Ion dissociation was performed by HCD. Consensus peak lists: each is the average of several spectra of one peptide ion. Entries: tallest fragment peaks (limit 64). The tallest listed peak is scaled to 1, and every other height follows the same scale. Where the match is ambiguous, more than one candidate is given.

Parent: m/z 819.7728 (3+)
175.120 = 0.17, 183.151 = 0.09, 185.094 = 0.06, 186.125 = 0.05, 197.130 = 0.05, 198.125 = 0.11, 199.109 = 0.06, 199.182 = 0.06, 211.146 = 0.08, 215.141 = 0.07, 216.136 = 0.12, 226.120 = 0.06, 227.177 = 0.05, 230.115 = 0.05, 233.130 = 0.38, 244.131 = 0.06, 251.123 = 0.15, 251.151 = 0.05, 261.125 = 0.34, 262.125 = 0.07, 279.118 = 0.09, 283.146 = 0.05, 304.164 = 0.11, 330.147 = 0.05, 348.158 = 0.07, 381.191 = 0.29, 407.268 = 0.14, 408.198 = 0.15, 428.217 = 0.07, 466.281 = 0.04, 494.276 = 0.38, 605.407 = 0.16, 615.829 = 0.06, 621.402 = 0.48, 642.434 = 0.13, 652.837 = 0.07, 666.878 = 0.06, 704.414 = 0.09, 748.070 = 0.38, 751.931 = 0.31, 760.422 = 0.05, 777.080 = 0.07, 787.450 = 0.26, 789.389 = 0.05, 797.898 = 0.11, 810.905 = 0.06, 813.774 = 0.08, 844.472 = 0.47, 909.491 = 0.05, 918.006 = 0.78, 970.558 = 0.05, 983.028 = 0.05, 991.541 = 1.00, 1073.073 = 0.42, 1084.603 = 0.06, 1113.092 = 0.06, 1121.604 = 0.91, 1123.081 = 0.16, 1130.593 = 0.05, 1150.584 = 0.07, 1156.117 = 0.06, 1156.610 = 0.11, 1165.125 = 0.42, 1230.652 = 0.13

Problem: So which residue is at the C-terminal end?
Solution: R (arginine).

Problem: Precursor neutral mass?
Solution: Computed: 2456.297 Da. Method: (m/z − 1.00728) × 3.

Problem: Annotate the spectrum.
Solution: y(1) at 175.120, y(6) at 642.434, y(12)²⁺ at 666.878, y(14)²⁺ at 751.931, y(15)²⁺ at 787.450, y(16)²⁺ at 844.472, y(17)²⁺ at 918.006, y(18)²⁺ at 991.541, y(19)²⁺ at 1073.073, y(20)²⁺ at 1121.604, y(20)³⁺ at 748.070, y(21)²⁺ at 1165.125, y(21)³⁺ at 777.080, b(2) at 216.136, y(17)-NH3²⁺ at 909.491, y(18)-NH3²⁺ at 983.028, y(20)-NH3²⁺ at 1113.092, y(21)-H2O²⁺ at 1156.117, y(21)-NH3²⁺ at 1156.610, b(2)-H2O at 198.125, b(2)-NH3 at 199.109, b(4)-NH3²⁺ at 230.115, precursor-H2O³⁺ at 813.774, internal-SP at 185.094, internal-LL-CO at 199.182, internal-LL at 227.177, internal-PY-CO at 233.130, internal-PY at 261.125, internal-FN at 262.125, internal-SPY-H2O at 330.147, internal-SPY at 348.158, internal-PYF at 408.198

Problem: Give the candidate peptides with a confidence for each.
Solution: KSPYFFNAGLFNTGRDLALLGR (very strong)